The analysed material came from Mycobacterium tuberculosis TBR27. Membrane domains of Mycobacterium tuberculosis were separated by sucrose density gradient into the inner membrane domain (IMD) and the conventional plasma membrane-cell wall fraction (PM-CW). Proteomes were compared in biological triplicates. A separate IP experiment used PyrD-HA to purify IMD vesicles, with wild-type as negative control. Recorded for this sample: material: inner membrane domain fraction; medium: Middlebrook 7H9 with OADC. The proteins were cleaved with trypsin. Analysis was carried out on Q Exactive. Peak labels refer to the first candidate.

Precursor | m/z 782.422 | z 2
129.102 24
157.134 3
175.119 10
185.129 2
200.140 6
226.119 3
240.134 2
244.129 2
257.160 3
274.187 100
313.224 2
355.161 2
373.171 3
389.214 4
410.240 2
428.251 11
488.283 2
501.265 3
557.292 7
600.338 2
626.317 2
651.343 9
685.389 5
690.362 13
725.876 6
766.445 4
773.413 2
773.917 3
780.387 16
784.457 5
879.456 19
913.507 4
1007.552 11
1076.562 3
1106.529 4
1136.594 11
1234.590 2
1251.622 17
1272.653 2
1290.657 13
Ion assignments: y1 = 175.119, y2 = 274.187, y3 = 389.214, y4 = 488.283, y5 = 651.343, y6 = 780.387, y7 = 879.456, y8 = 1007.552, y9 = 1136.594, y10 = 1251.622, y10++ = 626.317, y11++ = 690.362, y12++ = 725.876, b2 = 185.129, b3 = 313.224, b4 = 428.251, b5 = 557.292, b6 = 685.389, b7 = 784.457, b8 = 913.507, b9 = 1076.562, b11 = 1290.657, y2-NH3 = 257.160, y10-NH3 = 1234.590, b4-H2O = 410.240, b7-H2O = 766.445, b11-H2O = 1272.653, a2 = 157.134, precursor-H2O++ = 773.413, precursor-NH3++ = 773.917, int. AK = 200.140, int. KD = 244.129, int. KDE-H2O = 355.161, int. KDE = 373.171, int. KDEK = 501.265
Leading candidate: LAKDEKVEYVDVR (prob. 0.99)
Calculated monoisotopic mass: 1562.8304 Da
Share of listed intensity explained: 90%
Bonds covered: 12 of 12
Protein's organism: Mycobacterium tuberculosis
Precursor neutral mass: 1562.829 Da